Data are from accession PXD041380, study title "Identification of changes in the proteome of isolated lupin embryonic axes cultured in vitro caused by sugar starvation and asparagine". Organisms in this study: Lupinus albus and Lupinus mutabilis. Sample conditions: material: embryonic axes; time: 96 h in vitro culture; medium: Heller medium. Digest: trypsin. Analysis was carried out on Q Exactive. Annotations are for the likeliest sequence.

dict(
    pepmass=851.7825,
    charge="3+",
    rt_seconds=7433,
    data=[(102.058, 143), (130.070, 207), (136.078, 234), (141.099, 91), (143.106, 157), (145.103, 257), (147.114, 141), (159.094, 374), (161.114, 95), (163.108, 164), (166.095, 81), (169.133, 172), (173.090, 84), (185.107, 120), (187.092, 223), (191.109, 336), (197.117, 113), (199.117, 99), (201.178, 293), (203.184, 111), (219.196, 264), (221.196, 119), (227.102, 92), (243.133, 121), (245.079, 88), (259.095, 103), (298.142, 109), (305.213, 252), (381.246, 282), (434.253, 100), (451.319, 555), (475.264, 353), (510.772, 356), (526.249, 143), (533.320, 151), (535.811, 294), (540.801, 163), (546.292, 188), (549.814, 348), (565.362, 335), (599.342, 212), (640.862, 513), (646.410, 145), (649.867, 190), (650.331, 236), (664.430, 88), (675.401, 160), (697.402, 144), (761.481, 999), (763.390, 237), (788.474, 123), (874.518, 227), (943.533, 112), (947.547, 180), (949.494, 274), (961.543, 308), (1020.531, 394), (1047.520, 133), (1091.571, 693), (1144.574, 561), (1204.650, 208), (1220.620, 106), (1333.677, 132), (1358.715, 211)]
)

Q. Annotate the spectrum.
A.
- 159.094: imm W
- 305.213: tag ion
- 381.246: y4++
- 451.319: y1
- 565.362: y2
- 650.331: b3
- 664.430: y3
- 761.481: y4
- 947.547: y6
- 949.494: b5
- 1020.531: b6
- 1091.571: b7
- 1204.650: b8

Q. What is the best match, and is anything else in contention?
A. (+304.21)-TEDLWAALEEGSGEPVNK(+304.21)
ID confidence: firm, 99%
Lower-ranked matches: -

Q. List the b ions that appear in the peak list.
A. b3, b5, b6, b7 and b8.

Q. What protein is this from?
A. Aminopeptidase (Lalb_Chr23g0267911, A0A6A5M0M8, Lupinus albus), residues 429 to 446 (other genes whose proteins hold it: 1).

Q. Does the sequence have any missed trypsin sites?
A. None were missed.